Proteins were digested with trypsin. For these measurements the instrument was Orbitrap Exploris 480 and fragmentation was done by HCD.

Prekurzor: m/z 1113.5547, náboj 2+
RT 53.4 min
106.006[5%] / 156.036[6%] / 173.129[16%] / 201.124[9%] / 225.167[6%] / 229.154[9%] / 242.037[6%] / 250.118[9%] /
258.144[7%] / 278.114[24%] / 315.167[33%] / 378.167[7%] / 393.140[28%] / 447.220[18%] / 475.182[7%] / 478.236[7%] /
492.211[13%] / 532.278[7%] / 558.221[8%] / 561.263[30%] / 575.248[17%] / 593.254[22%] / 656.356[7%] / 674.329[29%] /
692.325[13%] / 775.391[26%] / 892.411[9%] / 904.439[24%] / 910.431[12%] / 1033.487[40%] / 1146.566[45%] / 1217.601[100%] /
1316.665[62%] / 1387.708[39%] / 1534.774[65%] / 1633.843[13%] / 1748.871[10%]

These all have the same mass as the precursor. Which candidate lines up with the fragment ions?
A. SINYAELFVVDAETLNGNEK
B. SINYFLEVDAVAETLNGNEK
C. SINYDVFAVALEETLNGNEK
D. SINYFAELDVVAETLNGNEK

The answer is C, SINYDVFAVALEETLNGNEK. Matching the b and y ions to the spectrum gives 8 for A, 8 for B, 17 for C and 8 for D.

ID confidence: confident, 99%
Matched peaks: 173.129 = a2, 201.124 = b2, 250.118 = NY-CO internal, 258.144 = y2-H2O, 278.114 = NY internal, 315.167 = b3, 378.167 = YDV internal, 393.140 = NYD internal, 447.220 = y4, 492.211 = NYDV internal, 561.263 = y5, 575.248 = b5-H2O, 593.254 = b5, 692.325 = b6, 775.391 = y7, 904.439 = y8, 910.431 = b8, 1033.487 = y9, 1146.566 = y10, 1217.601 = y11, 1316.665 = y12, 1387.708 = y13, 1534.774 = y14, 1633.843 = y15, 1748.871 = y16